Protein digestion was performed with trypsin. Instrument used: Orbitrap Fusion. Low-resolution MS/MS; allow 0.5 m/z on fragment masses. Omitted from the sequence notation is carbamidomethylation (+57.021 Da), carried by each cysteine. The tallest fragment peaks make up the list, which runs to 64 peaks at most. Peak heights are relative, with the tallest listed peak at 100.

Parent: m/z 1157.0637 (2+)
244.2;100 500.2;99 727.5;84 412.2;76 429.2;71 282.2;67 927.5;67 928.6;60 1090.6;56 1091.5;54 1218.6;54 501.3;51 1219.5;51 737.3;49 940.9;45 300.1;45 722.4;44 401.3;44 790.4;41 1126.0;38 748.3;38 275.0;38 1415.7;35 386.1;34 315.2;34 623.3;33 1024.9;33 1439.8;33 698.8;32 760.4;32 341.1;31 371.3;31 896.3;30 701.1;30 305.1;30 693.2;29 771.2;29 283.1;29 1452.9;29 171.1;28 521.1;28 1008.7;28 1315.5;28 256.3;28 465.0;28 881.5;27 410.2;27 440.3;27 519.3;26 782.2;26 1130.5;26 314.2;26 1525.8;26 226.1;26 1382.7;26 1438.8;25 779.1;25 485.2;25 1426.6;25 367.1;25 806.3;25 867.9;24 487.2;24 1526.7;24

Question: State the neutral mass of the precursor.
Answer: The neutral mass is 2312.113 Da, from (m/z − 1.00728) × 2.

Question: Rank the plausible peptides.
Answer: ISVVDGGCSGYQYSLNIANAPK
ID confidence: 0.99

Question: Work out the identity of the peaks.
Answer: y2+ (244.2), y3+ (315.2), y4+ (429.2), y5+ (500.2), y7+ (727.5), y9+ (927.5), y10+ (1090.6), y11+ (1218.6), y13+ (1438.8), y14+ (1525.8), b3+ (300.1), y2-H2O+ (226.1), b3-H2O+ (282.2), a4+ (371.3), a8+ (760.4), y11+ 13C (1219.5), y14+ 13C (1526.7)

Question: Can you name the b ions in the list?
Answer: b3.

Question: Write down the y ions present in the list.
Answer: y2, y3, y4, y5, y7, y9, y10, y11, y13 and y14.

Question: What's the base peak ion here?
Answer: The ion observed at m/z 244.2 is y2+. It represents the last 2 residues (PK), charge 1+.

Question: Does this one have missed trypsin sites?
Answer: The peptide contains none.